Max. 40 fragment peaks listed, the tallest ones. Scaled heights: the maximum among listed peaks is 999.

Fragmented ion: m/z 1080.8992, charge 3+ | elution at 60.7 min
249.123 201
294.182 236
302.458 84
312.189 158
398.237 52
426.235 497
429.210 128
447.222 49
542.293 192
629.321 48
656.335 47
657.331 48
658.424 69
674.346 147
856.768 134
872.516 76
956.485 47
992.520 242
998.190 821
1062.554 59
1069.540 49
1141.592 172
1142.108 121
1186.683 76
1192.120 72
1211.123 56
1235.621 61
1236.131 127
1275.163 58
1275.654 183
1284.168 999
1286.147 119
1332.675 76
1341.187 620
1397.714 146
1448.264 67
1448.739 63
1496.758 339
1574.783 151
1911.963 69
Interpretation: TFPTINPSTGTVITHVSEGDKADVDKAVAAAK - probable
Modifications: none; Backbone bonds with an ion: 14 of 31; Taxon: Nasonia vitripennis; Measured neutral mass: 3239.676 Da
Annotation:
249.123: b2+
312.189: PTI internal
426.235: PTIN internal
429.210: b4-H2O+
447.222: b4+
542.293: b5-H2O+
656.335: b6-H2O+
657.331: b6-NH3+
658.424: y7+
674.346: b6+
872.516: y9+
956.485: y19++
998.190: y30+++
1062.554: y21++
1141.592: y23++
1186.683: y12+
1192.120: y24++
1235.621: y25++
1236.131: y25++ 13C
1275.163: y26-H2O++
1275.654: y26-NH3++
1284.168: y26++
1332.675: y27-NH3++
1341.187: y27++
1397.714: y28++
1448.264: y29++
1496.758: y30++
1574.783: y16+
1911.963: y19+

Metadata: Source species: Nasonia vitripennis. Digested with trypsin. For these measurements the instrument was Q Exactive HF.